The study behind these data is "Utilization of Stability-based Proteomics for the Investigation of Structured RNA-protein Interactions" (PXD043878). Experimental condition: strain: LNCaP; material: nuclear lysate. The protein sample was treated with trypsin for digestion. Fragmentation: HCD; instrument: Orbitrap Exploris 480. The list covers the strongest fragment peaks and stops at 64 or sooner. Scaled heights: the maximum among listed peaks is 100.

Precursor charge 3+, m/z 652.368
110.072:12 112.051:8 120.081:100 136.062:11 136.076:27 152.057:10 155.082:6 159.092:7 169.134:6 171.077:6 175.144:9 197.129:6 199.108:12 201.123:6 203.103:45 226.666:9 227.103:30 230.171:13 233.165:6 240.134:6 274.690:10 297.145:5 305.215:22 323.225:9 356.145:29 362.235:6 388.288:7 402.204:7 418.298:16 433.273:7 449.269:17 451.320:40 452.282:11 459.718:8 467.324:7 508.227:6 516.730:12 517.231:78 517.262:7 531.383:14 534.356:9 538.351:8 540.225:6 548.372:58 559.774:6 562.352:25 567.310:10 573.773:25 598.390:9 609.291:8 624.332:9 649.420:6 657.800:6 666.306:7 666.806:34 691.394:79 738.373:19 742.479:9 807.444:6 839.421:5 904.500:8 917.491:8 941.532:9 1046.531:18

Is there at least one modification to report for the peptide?
Modified: yes (a TMTpro tag on the N-terminus and a TMTpro tag on K12).

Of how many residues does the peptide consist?
Residues: 12.

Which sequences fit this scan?
1. [TMTpro]-GSIEPEEFLTPK[TMTpro] (firm, 99%)

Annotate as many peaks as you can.
immonium F = 120.081 | y2^2 = 274.690 | tag ion = 305.215 | internal EPE = 356.145 | b1 = 362.235 | b2 = 449.269 | y1 = 451.320 | a3 = 534.356 | y2 = 548.372 | b3 = 562.352 | y3 = 649.420 | b4 = 691.394 | b6 = 917.491 | b7 = 1046.531

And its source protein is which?
Prostate-specific antigen (KLK3, P07288), residues 158 to 169.